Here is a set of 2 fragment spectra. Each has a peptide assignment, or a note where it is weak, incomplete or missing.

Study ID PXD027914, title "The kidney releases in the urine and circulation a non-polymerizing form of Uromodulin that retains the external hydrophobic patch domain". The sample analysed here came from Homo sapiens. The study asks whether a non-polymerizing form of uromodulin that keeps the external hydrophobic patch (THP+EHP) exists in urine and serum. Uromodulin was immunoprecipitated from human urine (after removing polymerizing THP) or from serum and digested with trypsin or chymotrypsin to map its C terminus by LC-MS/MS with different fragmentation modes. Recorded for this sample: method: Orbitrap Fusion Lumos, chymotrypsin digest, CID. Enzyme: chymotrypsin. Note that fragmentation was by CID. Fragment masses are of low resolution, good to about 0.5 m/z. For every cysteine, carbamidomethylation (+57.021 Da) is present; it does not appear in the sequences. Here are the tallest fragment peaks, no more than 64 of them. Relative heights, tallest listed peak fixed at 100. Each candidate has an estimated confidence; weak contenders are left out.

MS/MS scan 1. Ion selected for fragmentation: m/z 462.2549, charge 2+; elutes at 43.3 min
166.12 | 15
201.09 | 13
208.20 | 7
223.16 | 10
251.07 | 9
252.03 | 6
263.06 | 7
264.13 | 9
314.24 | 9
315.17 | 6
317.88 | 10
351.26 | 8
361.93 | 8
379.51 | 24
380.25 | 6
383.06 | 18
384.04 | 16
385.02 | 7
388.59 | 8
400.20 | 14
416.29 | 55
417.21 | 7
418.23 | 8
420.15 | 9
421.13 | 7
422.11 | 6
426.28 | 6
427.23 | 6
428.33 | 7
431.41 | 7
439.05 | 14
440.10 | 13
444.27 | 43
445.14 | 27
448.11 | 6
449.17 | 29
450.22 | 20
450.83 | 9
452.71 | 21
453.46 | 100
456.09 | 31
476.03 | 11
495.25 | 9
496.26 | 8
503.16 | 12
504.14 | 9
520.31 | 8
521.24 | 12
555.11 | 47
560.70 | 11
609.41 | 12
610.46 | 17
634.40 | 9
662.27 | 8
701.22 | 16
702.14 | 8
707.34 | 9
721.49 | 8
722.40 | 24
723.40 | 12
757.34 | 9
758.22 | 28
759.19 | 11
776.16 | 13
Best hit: VTCLVKGF [likely, 75%]; else ISLKVCGF [unlikely, 5%]
Another sequence also explains some of the peaks.
Neutral mass: 922.495 Da
Fragment assignments, assuming the first: y1 = 166.12, b2 = 201.09, y2 = 223.16, y3 = 351.26, precursor-H2O++ = 453.46, b4-H2O = 456.09, b5-H2O = 555.11, b6 = 701.22, b6 M+1 = 702.14, b7 = 758.22, b7 M+1 = 759.19

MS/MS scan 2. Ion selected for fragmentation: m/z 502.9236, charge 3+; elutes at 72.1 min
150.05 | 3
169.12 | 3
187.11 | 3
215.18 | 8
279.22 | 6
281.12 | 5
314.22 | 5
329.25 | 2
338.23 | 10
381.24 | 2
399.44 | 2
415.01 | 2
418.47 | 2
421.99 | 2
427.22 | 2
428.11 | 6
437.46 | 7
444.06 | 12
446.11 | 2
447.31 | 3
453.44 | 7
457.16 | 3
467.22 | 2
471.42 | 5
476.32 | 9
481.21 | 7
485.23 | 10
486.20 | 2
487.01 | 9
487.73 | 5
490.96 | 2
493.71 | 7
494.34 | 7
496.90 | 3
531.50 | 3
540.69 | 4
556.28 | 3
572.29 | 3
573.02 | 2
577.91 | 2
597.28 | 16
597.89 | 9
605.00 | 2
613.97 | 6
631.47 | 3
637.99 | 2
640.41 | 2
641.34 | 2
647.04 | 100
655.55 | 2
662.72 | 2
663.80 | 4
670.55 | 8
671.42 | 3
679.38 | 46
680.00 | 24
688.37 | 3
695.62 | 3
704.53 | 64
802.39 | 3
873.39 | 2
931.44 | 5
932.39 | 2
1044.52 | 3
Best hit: VDVLEDKLKGEMM [possible, 50%]; else VDVIEDKLKGEMM [possible, 50%]
The sequence fits with Ile and with Leu.
Neutral mass: 1505.749 Da
Fragment assignments, assuming the first: y1 = 150.05, a2 = 187.11, b2 = 215.18, y2 = 281.12, b3 = 314.22, b4 = 427.22, y4 = 467.22, y8++ = 476.32, b5 = 556.28, y10++ = 597.28, b11++ = 613.97, y11++ = 647.04, b12-H2O++ = 670.55, b12++ = 679.38, y12++ = 704.53